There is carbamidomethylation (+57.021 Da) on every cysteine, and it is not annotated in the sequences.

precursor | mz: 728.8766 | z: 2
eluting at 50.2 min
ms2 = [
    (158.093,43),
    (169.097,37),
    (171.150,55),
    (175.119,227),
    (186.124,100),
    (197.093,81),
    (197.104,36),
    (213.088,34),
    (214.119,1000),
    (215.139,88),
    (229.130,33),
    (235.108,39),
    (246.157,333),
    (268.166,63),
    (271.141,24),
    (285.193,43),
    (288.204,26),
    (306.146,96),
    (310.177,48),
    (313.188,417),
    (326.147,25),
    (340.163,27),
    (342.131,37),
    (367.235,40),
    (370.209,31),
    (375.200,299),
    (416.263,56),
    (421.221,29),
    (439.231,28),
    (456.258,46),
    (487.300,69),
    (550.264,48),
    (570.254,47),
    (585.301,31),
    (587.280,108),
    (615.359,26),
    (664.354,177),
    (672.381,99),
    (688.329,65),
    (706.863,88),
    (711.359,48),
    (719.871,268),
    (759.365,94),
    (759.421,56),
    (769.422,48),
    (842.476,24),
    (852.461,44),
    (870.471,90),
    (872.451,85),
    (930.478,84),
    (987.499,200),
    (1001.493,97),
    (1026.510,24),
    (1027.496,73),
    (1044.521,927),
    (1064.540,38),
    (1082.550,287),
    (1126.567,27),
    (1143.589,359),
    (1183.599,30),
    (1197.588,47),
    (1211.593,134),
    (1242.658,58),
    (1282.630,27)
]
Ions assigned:
246.157,y2
375.200,y3
1082.550,b10
719.871,precursor-18(2+)
175.119,y1
664.354,y12(2+)
1211.593,b11
587.280,y5
1001.493,y9
759.365,y7
870.471,b8
215.139,a2
872.451,y8
688.329,y6
769.422,b7
570.254,y5-17
1197.588,y11-17
456.258,b4
852.461,b8-18
158.093,y1-17
1064.540,b10-18
342.131,internal-PDE
229.130,y2-17
585.301,b5
1183.599,a11
439.231,b4-17
1282.630,b12
842.476,a8
First choice: ELGREIATPDEAR
Probability correct: 0.99
Calculated mass: 1455.7318 Da; Precursor error: +4.7 ppm; Share of listed intensity explained: 39%; Bond coverage: 9 of 12; Protein: 3-keto-5-aminohexanoate cleavage enzyme (kce, Q8RHX2); Location: 253-265; Species: Fusobacterium nucleatum; Order not fixed by the main ion series: L2-R4, P9-D10

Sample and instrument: Organism: Fusobacterium nucleatum subsp. nucleatum ATCC 23726. Enzymatic digestion was performed using trypsin. Mass spectrometer Orbitrap Fusion, fragmentation HCD.